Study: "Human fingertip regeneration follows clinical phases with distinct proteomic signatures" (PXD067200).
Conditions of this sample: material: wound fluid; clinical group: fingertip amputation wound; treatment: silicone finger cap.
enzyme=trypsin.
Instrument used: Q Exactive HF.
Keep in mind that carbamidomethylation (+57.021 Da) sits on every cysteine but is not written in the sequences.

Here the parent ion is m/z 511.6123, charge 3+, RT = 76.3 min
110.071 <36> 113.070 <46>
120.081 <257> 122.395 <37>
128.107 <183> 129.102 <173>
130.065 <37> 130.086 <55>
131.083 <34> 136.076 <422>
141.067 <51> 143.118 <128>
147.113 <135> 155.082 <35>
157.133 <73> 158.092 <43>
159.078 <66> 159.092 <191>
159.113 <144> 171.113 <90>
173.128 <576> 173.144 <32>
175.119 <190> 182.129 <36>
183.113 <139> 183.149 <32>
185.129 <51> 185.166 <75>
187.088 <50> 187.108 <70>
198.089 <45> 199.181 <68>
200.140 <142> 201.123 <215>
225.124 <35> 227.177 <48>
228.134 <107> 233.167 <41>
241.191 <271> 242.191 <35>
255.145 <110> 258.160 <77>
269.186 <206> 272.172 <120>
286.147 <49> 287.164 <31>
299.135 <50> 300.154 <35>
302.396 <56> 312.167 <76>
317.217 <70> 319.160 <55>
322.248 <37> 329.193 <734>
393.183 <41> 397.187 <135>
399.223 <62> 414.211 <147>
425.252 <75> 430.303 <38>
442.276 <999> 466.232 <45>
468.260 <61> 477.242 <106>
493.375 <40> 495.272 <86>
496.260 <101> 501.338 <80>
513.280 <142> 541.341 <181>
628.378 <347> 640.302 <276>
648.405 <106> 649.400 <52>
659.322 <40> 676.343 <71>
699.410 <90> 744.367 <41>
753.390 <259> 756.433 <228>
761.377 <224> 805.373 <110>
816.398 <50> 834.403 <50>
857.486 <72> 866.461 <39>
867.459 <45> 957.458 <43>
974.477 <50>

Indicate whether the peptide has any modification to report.
No.

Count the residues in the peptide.
The peptide is 14 residues long.

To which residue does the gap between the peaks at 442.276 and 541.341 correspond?
The residue matching the gap of 99.065 is valine (V), residue mass 99.068.

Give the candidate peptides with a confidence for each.
QVWVYTGASVLGPR (confidence 99%)

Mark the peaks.
175.119 -> y(1); 272.172 -> y(2); 329.193 -> y(3); 442.276 -> y(4); 541.341 -> y(5); 628.378 -> y(6); 699.410 -> y(7); 756.433 -> y(8); 857.486 -> y(9); 228.134 -> b(2); 414.211 -> b(3); 513.280 -> b(4); 676.343 -> b(5); 834.403 -> b(7); 158.092 -> y(1)-NH3; 255.145 -> y(2)-NH3; 312.167 -> y(3)-NH3; 425.252 -> y(4)-NH3; 397.187 -> b(3)-NH3; 495.272 -> b(4)-H2O; 496.260 -> b(4)-NH3; 659.322 -> b(5)-NH3; 816.398 -> b(7)-H2O; 974.477 -> b(9)-H2O; 200.140 -> a(2); 143.118 -> internal LG-CO; 155.082 -> internal GP; 159.113 -> internal SV-CO; 171.113 -> internal LG; 187.108 -> internal SV; 136.076 -> imm. Y; 159.092 -> imm. W

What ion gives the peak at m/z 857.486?
That's y(9) at m/z 857.486, in other words the last 9 residues (TGASVLGPR), charge 1+.

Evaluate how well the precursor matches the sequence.
The theoretical value, m/z 511.6122, yields a relative error of +0.2 ppm.

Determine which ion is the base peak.
Ion y(4) is the peak at m/z 442.276: the last 4 residues (LGPR), charge 1+.

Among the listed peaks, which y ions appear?
y1, y2, y3, y4, y5, y6, y7, y8 and y9.